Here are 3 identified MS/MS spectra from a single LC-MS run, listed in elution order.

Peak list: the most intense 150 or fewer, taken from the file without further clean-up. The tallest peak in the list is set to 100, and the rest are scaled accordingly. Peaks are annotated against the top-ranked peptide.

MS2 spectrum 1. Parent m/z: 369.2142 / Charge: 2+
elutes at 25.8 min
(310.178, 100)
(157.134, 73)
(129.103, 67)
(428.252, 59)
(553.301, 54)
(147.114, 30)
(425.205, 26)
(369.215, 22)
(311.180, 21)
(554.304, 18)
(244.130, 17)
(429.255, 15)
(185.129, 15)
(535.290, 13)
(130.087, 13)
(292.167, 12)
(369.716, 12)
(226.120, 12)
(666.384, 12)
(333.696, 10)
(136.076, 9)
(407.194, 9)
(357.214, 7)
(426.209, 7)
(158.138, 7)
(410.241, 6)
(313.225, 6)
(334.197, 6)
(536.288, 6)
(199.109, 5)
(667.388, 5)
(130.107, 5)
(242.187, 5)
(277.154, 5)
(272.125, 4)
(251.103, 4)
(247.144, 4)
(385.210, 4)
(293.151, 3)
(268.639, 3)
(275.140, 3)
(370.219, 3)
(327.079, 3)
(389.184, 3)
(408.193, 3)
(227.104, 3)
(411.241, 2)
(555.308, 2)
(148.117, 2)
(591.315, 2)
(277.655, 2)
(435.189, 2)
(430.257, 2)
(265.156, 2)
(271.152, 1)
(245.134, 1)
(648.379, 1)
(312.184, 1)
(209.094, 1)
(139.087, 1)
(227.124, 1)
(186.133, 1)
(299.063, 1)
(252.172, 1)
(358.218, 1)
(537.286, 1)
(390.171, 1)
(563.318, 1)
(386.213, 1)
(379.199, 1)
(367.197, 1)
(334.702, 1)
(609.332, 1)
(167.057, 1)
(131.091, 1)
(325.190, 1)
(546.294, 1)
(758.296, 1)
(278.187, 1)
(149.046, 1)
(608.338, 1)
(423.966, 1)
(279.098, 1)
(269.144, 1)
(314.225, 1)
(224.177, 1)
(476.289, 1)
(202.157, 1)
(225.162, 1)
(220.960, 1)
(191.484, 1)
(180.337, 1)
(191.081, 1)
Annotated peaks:
- 147.11: y1
- 310.18: y2
- 425.21: y3
- 553.30: y4
- 277.15: y4^2+
- 666.38: y5
- 333.70: y5^2+
- 185.13: b2
- 313.23: b3
- 428.25: b4
- 591.32: b5
- 129.10: y1-H2O
- 130.09: y1-NH3
- 292.17: y2-H2O
- 293.15: y2-NH3
- 407.19: y3-H2O
- 535.29: y4-H2O
- 268.64: y4-NH3^2+
- 648.38: y5-H2O
- 410.24: b4-H2O
- 157.13: a2
- 563.32: a5
- 369.22: precursor^2+
- 242.19: internal LK
- 244.13: internal KD
- 251.10: internal DY-CO
- 279.10: internal DY
- 357.21: internal LKD
- 136.08: imm(Y)
- 130.11: y1-H2O M+1
- 131.09: y1-NH3 M+1
- 148.12: y1 M+1
- 158.14: a2 M+1
- 186.13: b2 M+1
- 245.13: internal KD M+1
- 269.14: y4-NH3^2+ M+1
- 277.66: y4^2+ M+1
- 311.18: y2 M+1
- 312.18: y2 M+2
- 314.23: b3 M+1
- 334.20: y5^2+ M+1
- 334.70: y5^2+ M+2
- 358.22: internal LKD M+1
- 369.72: precursor^2+ M+1
- 370.22: precursor^2+ M+2
- 411.24: b4-H2O M+1
- 426.21: y3 M+1
- 429.26: b4 M+1
- 430.26: b4 M+2
- 536.29: y4-H2O M+1
- 554.30: y4 M+1
- 555.31: y4 M+2
- 667.39: y5 M+1
Interpretation: ALKDYK
Reliability: 99%
Modifications: none
Mass error: +2.6 ppm
Bonds covered: 5 of 5

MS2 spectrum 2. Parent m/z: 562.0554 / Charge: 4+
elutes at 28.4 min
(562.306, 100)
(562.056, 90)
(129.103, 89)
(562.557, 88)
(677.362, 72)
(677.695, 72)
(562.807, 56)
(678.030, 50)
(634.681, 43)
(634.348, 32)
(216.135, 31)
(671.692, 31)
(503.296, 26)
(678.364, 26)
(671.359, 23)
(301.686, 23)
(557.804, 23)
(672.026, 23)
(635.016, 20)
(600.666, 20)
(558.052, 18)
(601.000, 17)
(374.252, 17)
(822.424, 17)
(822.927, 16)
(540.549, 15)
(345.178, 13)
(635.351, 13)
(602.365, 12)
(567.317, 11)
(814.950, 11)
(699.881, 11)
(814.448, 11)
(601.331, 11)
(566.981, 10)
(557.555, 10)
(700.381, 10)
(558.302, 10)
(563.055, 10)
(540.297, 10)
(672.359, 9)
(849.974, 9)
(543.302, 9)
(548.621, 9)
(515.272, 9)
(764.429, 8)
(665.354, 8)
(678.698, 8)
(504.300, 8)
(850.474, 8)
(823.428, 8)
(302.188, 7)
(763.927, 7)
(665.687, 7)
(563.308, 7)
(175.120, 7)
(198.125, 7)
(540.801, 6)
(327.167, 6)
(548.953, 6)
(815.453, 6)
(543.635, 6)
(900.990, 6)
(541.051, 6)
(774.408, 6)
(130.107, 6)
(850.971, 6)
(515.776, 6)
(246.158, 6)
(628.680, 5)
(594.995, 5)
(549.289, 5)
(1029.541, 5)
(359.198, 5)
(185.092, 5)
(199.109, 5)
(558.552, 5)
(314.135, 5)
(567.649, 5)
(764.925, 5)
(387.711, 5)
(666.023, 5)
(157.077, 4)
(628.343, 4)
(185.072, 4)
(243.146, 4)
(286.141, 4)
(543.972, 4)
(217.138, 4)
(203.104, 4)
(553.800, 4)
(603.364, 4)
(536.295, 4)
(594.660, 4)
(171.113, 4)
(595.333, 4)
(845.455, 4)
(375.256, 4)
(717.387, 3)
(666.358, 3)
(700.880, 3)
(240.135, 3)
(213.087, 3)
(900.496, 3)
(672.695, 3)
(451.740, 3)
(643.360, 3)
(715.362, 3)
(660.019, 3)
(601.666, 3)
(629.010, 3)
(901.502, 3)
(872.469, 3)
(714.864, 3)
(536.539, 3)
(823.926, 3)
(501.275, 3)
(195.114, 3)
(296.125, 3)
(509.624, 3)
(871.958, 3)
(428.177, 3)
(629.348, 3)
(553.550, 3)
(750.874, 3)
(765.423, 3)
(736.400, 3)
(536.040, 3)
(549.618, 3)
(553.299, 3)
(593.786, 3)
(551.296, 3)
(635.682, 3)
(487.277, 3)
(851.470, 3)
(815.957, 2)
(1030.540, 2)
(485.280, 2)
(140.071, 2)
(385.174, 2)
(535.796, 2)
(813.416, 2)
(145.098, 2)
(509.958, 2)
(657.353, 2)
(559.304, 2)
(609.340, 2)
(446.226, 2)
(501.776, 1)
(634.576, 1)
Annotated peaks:
- 175.12: y1
- 246.16: y2
- 374.25: y3
- 503.30: y4
- 602.37: y5
- 301.69: y5^2+
- 717.39: y6
- 359.20: y6^2+
- 774.41: y7
- 387.71: y7^2+
- 845.46: y8
- 1029.54: y10
- 515.27: y10^2+
- 699.88: y13^2+
- 763.93: y14^2+
- 509.62: y14^3+
- 814.45: y15^2+
- 543.30: y15^3+
- 849.97: y16^2+
- 566.98: y16^3+
- 900.50: y17^2+
- 600.67: y17^3+
- 634.35: y18^3+
- 677.36: y19^3+
- 540.30: y20^4+
- 216.14: b2
- 345.18: b3
- 446.23: b4
- 736.40: b14^2+
- 822.42: b16^2+
- 548.62: b16^3+
- 871.96: b17^2+
- 485.28: y4-H2O
- 243.15: y4-H2O^2+
- 198.13: b2-H2O
- 199.11: b2-NH3
- 327.17: b3-H2O
- 813.42: b16-H2O^2+
- 557.56: precursor-H2O^4+
- 557.80: precursor-NH3^4+
- 562.06: precursor^4+
- 185.09: internal PS
- 203.10: internal TT
- 428.18: internal PSAGD
- 217.14: b2 M+1
- 302.19: y5^2+ M+1
- 375.26: y3 M+1
- 504.30: y4 M+1
- 509.96: y14^3+ M+1
- 515.78: y10^2+ M+1
- 540.55: y20^4+ M+1
- 540.80: y20^4+ M+2
- 541.05: y20^4+ M+3
- 543.64: y15^3+ M+1
- 543.97: y15^3+ M+2
- 548.95: b16^3+ M+1
- 549.29: b16^3+ M+2
- 549.62: b16^3+ M+3
- 558.05: precursor-NH3^4+ M+1
- 558.30: precursor-NH3^4+ M+2
- 558.55: precursor-NH3^4+ M+3
- 562.31: precursor^4+ M+1
- 562.56: precursor^4+ M+2
- 562.81: precursor^4+ M+3
- 567.32: y16^3+ M+1
- 567.65: y16^3+ M+2
- 601.00: y17^3+ M+1
- 601.33: y17^3+ M+2
- 601.67: y17^3+ M+3
- 603.36: y5 M+1
- 634.68: y18^3+ M+1
- 635.02: y18^3+ M+2
- 635.35: y18^3+ M+3
- 677.70: y19^3+ M+1
- 678.03: y19^3+ M+2
- 678.36: y19^3+ M+3
- 700.38: y13^2+ M+1
- 700.88: y13^2+ M+2
- 764.43: y14^2+ M+1
- 764.93: y14^2+ M+2
- 765.42: y14^2+ M+3
- 814.95: y15^2+ M+1
- 815.45: y15^2+ M+2
- 815.96: y15^2+ M+3
- 822.93: b16^2+ M+1
- 823.43: b16^2+ M+2
- 823.93: b16^2+ M+3
- 850.47: y16^2+ M+1
- 850.97: y16^2+ M+2
- 851.47: y16^2+ M+3
- 900.99: y17^2+ M+1
- 1030.54: y10 M+1
Interpretation: SKETTATKNRVPSAGDVEKAR
Reliability: 99%
Modifications: none
Mass error: +4.6 ppm
Bonds covered: 17 of 20

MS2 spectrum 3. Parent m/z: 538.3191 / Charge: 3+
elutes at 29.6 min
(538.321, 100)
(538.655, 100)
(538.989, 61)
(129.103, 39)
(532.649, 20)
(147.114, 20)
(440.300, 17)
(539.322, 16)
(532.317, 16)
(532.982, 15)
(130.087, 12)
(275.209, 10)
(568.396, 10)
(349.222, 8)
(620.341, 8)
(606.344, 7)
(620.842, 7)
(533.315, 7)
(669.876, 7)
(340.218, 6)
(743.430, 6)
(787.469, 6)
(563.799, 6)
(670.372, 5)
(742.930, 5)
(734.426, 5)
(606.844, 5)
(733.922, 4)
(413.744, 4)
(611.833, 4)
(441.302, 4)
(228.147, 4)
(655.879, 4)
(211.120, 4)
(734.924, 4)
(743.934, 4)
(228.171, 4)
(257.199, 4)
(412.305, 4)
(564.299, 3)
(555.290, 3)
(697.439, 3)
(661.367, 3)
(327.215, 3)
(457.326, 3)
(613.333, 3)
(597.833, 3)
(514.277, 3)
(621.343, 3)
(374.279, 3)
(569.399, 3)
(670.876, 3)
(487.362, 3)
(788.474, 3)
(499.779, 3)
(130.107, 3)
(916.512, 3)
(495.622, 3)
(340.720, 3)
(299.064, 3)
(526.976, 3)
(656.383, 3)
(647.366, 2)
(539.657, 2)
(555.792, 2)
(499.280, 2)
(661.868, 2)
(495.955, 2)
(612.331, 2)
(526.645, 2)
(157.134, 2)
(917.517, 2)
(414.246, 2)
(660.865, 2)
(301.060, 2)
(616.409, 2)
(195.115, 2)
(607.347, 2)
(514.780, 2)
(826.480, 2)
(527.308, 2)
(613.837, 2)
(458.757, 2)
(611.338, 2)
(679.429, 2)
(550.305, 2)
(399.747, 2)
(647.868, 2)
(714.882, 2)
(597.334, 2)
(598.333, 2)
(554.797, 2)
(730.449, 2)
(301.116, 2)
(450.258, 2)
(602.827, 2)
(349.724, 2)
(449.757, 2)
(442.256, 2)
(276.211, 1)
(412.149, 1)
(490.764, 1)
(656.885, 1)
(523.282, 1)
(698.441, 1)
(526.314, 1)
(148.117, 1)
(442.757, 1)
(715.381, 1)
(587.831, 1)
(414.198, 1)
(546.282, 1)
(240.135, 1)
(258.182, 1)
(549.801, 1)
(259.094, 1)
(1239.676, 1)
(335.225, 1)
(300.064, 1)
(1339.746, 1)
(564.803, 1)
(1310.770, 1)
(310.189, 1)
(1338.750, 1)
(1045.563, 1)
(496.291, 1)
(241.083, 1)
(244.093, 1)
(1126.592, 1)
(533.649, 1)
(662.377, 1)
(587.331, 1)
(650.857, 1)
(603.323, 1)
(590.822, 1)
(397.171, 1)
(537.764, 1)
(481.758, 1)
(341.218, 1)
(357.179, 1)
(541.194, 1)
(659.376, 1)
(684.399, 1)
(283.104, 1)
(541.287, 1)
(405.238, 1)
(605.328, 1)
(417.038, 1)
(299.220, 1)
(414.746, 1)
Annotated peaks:
- 147.11: y1
- 275.21: y2
- 374.28: y3
- 487.36: y4
- 616.41: y5
- 730.45: y6
- 787.47: y7
- 916.51: y8
- 458.76: y8^2+
- 1045.56: y9
- 523.28: y9^2+
- 587.33: y10^2+
- 228.15: b2
- 327.22: b3
- 440.30: b4
- 568.40: b5
- 697.44: b6
- 349.22: b6^2+
- 826.48: b7
- 413.74: b7^2+
- 442.26: b8^2+
- 499.28: b9^2+
- 1126.59: b10
- 563.80: b10^2+
- 1239.68: b11
- 620.34: b11^2+
- 1338.75: b12
- 669.88: b12^2+
- 733.92: b13^2+
- 129.10: y1-H2O
- 130.09: y1-NH3
- 257.20: y2-H2O
- 258.18: y2-NH3
- 449.76: y8-H2O^2+
- 514.28: y9-H2O^2+
- 684.40: y12-H2O^2+
- 211.12: b2-NH3
- 310.19: b3-NH3
- 679.43: b6-H2O
- 340.22: b6-H2O^2+
- 490.76: b9-NH3^2+
- 554.80: b10-H2O^2+
- 555.29: b10-NH3^2+
- 611.34: b11-H2O^2+
- 611.83: b11-NH3^2+
- 660.87: b12-H2O^2+
- 661.37: b12-NH3^2+
- 299.22: a3
- 412.31: a4
- 532.32: precursor-H2O^3+
- 532.65: precursor-NH3^3+
- 538.32: precursor^3+
- 228.17: internal VK
- 241.08: internal EE-H2O
- 244.09: internal NE
- 259.09: internal EE
- 283.10: internal EGN-H2O
- 301.12: internal EGN
- 357.18: internal NEL
- 414.20: internal GNEL
- 130.11: y1-H2O M+1
- 148.12: y1 M+1
- 276.21: y2 M+1
- 340.72: b6-H2O^2+ M+1
- 341.22: b6-H2O^2+ M+2
- 349.72: b6^2+ M+1
- 414.25: b7^2+ M+1
- 414.75: b7^2+ M+2
- 441.30: b4 M+1
- 442.76: b8^2+ M+1
- 450.26: y8-H2O^2+ M+1
- 499.78: b9^2+ M+1
- 514.78: y9-H2O^2+ M+1
- 532.98: precursor-NH3^3+ M+1
- 533.32: precursor-NH3^3+ M+2
- 533.65: precursor-NH3^3+ M+3
- 538.66: precursor^3+ M+1
- 538.99: precursor^3+ M+2
- 539.32: precursor^3+ M+3
- 555.79: b10-NH3^2+ M+1
- 564.30: b10^2+ M+1
- 564.80: b10^2+ M+2
- 569.40: b5 M+1
- 587.83: y10^2+ M+1
- 612.33: b11-NH3^2+ M+1
- 620.84: b11^2+ M+1
- 621.34: b11^2+ M+2
- 661.87: b12-NH3^2+ M+1
- 670.37: b12^2+ M+1
- 670.88: b12^2+ M+2
- 698.44: b6 M+1
- 734.43: b13^2+ M+1
- 734.92: b13^2+ M+2
- 788.47: y7 M+1
- 917.52: y8 M+1
- 1339.75: b12 M+1
Interpretation: ARVLKEEGNELVKK
Reliability: 99%
Modifications: none
Mass error: +2.9 ppm
Bonds covered: 12 of 13

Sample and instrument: organism=Homo sapiens. Peptides were generated by digestion with trypsin. MS2 fragmentation method: HCD.